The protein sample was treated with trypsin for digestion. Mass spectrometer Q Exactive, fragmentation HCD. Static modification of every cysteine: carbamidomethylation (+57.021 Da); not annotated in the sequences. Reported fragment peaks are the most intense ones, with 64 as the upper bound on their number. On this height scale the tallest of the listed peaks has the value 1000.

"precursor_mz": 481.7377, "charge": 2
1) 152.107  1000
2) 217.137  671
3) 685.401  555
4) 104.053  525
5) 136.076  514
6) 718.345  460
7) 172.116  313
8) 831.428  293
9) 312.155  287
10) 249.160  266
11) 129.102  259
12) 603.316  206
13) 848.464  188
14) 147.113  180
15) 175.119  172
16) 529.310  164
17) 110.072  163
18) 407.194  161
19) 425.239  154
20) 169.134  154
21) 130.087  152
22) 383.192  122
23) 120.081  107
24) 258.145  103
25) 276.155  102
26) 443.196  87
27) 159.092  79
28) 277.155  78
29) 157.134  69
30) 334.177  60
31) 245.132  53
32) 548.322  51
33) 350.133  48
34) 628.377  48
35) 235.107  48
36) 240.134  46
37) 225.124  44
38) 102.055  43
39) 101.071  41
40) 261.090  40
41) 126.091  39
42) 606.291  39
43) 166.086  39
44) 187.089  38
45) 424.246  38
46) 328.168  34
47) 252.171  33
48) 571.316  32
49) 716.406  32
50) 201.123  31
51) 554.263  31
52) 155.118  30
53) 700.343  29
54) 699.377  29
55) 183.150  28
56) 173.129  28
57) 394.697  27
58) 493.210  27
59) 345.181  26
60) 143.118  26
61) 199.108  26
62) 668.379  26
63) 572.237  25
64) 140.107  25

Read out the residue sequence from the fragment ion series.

Charge 2+ and m/z 481.7377 put the neutral mass of the precursor at 961.461 Da.

The y series goes from the C-terminus, and its starting value is water plus a proton (19.018):
y1 147.113: +128.095 = K
y2 276.155: +129.042 = E
y3 407.194: +131.039 = M
y(n) 603.316: +196.122 = perhaps P + V (order unknown)
y(n) 718.345: +115.029 = D
y(n) 831.428: +113.083 = L/I
MH+ exceeds the last y ion by 131.04, corresponding to M

Sequence with mass gaps: MLD(196.122 Da)MEK. Each L may be isoleucine.

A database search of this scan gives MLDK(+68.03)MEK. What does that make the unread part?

K(+68.03) weighs 196.121, for the gap of 196.122.
The whole peptide comes to 961.461 Da, against 961.461 measured.

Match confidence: 0.99
Peak labels: a2 = 217.14, Imm-M = 104.05, y5 = 718.35, y6 = 831.43, y1-H2O = 129.10, y4 = 603.32, y1 = 147.11, y3 = 407.19, LDK(+68.03) internal = 425.24, y1-NH3 = 130.09, y2-H2O = 258.15, y2 = 276.16, DK(+68.03)M internal = 443.20, b2 = 245.13, Imm-E = 102.06, DK(+68.03)ME internal = 572.24